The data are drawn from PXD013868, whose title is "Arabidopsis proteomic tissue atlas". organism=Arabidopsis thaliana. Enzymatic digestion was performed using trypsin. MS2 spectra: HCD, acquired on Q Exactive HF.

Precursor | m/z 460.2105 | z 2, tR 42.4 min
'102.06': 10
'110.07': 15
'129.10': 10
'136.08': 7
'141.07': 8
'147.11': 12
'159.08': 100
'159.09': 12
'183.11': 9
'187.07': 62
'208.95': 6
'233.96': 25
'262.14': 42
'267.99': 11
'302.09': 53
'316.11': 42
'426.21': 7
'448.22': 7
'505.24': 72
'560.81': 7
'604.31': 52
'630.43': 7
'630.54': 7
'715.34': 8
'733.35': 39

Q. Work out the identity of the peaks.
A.
y1 +K	147.11
y2 +D	262.14
y3 +W	448.22
y4 +G	505.24
y5 +V	604.31
y6 +E	733.35
b2 +DA	187.07
b3 +E	316.11
y1-H2O	129.10
y6-H2O	715.34
a2	159.08
imm E	102.06
imm W	159.09

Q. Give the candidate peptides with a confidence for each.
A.
1. DAEVGWDK (firm, 99%)

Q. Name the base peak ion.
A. m/z 159.08 is a2: the first 2 residues (DA), charge 1+, minus CO.

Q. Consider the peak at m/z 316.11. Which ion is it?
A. m/z 316.11 is labelled b3, which refers to the first 3 residues (DAE), charge 1+.

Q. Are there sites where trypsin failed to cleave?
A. No, none.